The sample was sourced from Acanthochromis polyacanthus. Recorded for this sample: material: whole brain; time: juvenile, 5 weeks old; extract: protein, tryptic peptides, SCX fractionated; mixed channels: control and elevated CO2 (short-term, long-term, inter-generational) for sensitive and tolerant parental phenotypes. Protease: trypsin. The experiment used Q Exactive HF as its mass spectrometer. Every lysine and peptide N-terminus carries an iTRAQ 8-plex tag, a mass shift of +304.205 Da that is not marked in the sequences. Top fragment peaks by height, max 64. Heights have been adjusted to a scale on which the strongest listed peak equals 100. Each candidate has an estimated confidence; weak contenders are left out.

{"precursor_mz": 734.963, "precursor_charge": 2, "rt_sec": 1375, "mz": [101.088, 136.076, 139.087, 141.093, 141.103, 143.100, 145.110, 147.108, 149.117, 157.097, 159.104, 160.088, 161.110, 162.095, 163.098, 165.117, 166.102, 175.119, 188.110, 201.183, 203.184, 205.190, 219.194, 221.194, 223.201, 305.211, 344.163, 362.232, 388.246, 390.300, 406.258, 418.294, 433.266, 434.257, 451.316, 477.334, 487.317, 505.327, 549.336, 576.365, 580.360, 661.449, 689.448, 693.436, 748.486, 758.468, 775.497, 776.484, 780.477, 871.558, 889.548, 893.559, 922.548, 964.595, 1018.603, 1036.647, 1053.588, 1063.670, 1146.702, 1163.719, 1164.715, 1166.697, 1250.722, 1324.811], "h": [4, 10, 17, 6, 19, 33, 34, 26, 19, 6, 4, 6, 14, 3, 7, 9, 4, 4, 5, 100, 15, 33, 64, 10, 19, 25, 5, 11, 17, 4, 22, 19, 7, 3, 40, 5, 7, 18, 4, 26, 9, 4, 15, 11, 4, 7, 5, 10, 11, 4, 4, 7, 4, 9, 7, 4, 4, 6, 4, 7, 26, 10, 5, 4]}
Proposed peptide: SLALIESK (60%) / SLALISEK (25%) / SIALLDTK (5%)
Ion assignments for the leading candidate: y1 +K = 451.316; y4 +IES = 780.477; y5 +L = 893.559; y6 +A = 964.595; b2 +SL = 505.327; b3 +A = 576.365; b4 +L = 689.448; b7 +IES = 1018.603; b2-H2O = 487.317; a2 = 477.334; a4 = 661.449; tag ion = 305.211